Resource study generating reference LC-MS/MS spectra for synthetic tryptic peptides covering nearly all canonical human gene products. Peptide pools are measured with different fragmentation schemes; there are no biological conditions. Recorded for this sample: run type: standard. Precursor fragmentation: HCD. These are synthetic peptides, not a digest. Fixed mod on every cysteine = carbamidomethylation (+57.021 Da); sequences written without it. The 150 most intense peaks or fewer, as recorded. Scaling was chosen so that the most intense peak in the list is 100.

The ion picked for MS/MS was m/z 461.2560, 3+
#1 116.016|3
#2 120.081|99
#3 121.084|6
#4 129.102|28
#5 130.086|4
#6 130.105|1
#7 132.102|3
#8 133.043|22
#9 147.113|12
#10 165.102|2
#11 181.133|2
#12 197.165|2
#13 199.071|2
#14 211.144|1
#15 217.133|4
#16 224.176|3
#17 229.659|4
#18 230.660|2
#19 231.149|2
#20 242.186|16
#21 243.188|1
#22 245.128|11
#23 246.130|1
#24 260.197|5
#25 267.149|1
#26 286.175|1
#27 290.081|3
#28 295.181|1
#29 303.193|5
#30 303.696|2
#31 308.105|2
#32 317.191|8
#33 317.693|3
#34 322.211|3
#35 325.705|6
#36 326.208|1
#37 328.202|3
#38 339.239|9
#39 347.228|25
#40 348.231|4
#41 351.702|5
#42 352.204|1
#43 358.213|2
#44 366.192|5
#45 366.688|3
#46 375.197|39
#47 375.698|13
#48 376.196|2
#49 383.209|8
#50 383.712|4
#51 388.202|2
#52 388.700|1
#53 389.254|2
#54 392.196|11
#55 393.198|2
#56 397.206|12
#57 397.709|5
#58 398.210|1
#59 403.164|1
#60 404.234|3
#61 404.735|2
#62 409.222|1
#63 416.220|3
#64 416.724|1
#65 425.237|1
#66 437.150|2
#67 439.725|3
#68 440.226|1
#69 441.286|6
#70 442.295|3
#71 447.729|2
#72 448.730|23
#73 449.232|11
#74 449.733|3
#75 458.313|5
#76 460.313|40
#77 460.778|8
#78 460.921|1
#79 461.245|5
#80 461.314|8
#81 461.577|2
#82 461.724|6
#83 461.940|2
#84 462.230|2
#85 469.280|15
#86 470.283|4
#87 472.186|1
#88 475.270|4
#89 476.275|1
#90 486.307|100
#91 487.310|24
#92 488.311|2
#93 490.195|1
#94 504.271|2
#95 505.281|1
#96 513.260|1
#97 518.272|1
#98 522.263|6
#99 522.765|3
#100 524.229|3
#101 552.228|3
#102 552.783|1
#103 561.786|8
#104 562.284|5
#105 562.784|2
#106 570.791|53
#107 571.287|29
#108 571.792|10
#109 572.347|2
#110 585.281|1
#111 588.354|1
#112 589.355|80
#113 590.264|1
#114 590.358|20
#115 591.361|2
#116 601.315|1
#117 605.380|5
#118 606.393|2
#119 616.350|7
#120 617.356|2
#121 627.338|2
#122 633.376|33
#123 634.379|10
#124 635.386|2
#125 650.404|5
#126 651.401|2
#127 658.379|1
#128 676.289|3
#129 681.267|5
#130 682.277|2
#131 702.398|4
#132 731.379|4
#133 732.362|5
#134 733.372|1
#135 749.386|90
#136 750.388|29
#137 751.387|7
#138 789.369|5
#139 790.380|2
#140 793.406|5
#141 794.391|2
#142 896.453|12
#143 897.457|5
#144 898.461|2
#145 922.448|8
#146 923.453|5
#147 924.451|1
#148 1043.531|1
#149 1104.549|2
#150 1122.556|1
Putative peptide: KLPFFCELSIK
Match confidence: high, 99%
Theoretical neutral mass: 1380.7475 Da; Bond coverage: 10 of 10; Neutral mass: 1380.746 Da; Order not fixed by the main ion series: none
Fragment ions: 147.113 y1 | 260.197 y2 | 347.228 y3 | 589.355 y5 | 295.181 y5 2+ | 749.386 y6 | 375.197 y6 2+ | 896.453 y7 | 448.730 y7 2+ | 1043.531 y8 | 522.263 y8 2+ | 570.791 y9 2+ | 627.338 y10 2+ | 242.186 b2 | 339.239 b3 | 486.307 b4 | 633.376 b5 | 317.191 b5 2+ | 793.406 b6 | 397.206 b6 2+ | 922.448 b7 | 518.272 b8 2+ | 1122.556 b9 | 561.786 b9 2+ | 129.102 y1-H2O | 130.086 y1-NH3 | 286.175 y5-H2O 2+ | 731.379 y6-H2O | 732.362 y6-NH3 | 366.192 y6-H2O 2+ | 439.725 y7-H2O 2+ | 513.260 y8-H2O 2+ | 224.176 b2-H2O | 322.211 b3-NH3 | 469.280 b4-NH3 | 616.350 b5-NH3 | 388.202 b6-H2O 2+ | 1104.549 b9-H2O | 552.783 b9-H2O 2+ | 458.313 a4 | 605.380 a5 | 211.144 int(LP) | 217.133 int(PF-CO) | 245.128 int(PF) | 290.081 int(CE) | 308.105 int(FC) | 358.213 int(LPF) | 392.196 int(PFF) | 403.164 int(CEL) | 437.150 int(FCE) | 490.195 int(CELS) | 505.281 int(LPFF) | 552.228 int(PFFC) | 681.267 int(PFFCE) | 120.081 imm. F | 133.043 imm. C(cam) | 121.084 imm. F isotope | 130.105 y1-H2O isotope | 243.188 b2 isotope | 246.130 int(PF) isotope | 317.693 b5 2+ isotope | 348.231 y3 isotope | 375.698 y6 2+ isotope | 388.700 b6-H2O 2+ isotope | 393.198 int(PFF) isotope | 397.709 b6 2+ isotope | 398.210 b6 2+ 2nd isotope | 440.226 y7-H2O 2+ isotope | 449.232 y7 2+ isotope | 449.733 y7 2+ 2nd isotope | 470.283 b4-NH3 isotope | 487.310 b4 isotope | 488.311 b4 2nd isotope | 522.765 y8 2+ isotope | 562.284 b9 2+ isotope | 562.784 b9 2+ 2nd isotope | 590.358 y5 isotope | 591.361 y5 2nd isotope | 617.356 b5-NH3 isotope | 634.379 b5 isotope | 635.386 b5 2nd isotope | 750.388 y6 isotope | 751.387 y6 2nd isotope | 897.457 y7 isotope | 898.461 y7 2nd isotope | 923.453 b7 isotope | 924.451 b7 2nd isotope